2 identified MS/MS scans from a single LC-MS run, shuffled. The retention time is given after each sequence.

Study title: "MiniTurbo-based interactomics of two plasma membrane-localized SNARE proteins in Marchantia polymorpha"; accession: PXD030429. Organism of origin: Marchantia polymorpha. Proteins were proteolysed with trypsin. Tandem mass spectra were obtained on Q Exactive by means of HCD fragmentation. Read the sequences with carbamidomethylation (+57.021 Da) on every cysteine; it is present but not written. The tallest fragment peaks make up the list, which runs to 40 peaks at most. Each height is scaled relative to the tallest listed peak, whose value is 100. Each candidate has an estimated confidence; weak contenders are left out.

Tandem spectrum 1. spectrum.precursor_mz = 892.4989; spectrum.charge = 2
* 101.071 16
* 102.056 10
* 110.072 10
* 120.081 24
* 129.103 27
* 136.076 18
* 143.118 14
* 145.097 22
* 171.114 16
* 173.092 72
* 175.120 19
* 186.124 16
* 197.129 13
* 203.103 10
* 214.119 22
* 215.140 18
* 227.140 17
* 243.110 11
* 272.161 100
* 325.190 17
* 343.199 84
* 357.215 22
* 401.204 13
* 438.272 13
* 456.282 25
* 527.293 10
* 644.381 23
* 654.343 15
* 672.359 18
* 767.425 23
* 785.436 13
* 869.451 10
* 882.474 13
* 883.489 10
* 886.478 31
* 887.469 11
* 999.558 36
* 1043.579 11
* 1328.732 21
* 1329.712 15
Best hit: TAVAIDTILNQKGQNVV
ID confidence: 99%
Matched peaks:
644.381	y(6)
886.478	y(8)
999.558	y(9)
1328.732	y(12)
173.092	b(2)
272.161	b(3)
343.199	b(4)
456.282	b(5)
672.359	b(7)
785.436	b(8)
869.451	y(8)-NH3
325.190	b(4)-H2O
438.272	b(5)-H2O
654.343	b(7)-H2O
767.425	b(8)-H2O
145.097	a(2)
883.489	parent-H2O 2+
143.118	int(AV-CO)
171.114	int(AV)
186.124	int(KG)
197.129	int(TI-H2O)
214.119	int(NV)
215.140	int(TI)
243.110	int(NQ)
401.204	int(AIDT)
101.071	imm(Q)
RT: 80.3 min

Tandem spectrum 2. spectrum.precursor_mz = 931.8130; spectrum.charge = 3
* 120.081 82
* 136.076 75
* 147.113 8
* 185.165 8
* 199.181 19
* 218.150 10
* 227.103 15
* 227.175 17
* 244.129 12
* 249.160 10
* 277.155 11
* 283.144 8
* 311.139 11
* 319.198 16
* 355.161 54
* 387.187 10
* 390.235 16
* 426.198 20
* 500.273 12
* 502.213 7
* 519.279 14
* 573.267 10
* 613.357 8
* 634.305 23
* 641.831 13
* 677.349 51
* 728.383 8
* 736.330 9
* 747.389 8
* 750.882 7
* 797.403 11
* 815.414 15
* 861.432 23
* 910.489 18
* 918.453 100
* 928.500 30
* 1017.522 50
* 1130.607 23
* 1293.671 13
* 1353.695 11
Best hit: ILSGELDSLPEQAFYLVGNIDEATAK
ID confidence: 99%
Matched peaks:
147.113	y(1)
218.150	y(2)
319.198	y(3)
390.235	y(4)
519.279	y(5)
634.305	y(6)
747.389	y(7)
861.432	y(8)
918.453	y(9)
1017.522	y(10)
1130.607	y(11)
1293.671	y(12)
227.175	b(2)
500.273	b(5)
613.357	b(6)
728.383	b(7)
815.414	b(8)
928.500	b(9)
1353.695	b(13)
797.403	b(8)-H2O
910.489	b(9)-H2O
199.181	a(2)
227.103	int(PE)
244.129	int(ATA)
249.160	int(YL-CO)
277.155	int(YL)
283.144	int(FY-CO)
311.139	int(FY)
355.161	int(PEQ)
387.187	int(LSGE)
426.198	int(PEQA)
573.267	int(PEQAF)
736.330	int(PEQAFY)
120.081	imm(F)
136.076	imm(Y)
RT: 98.2 min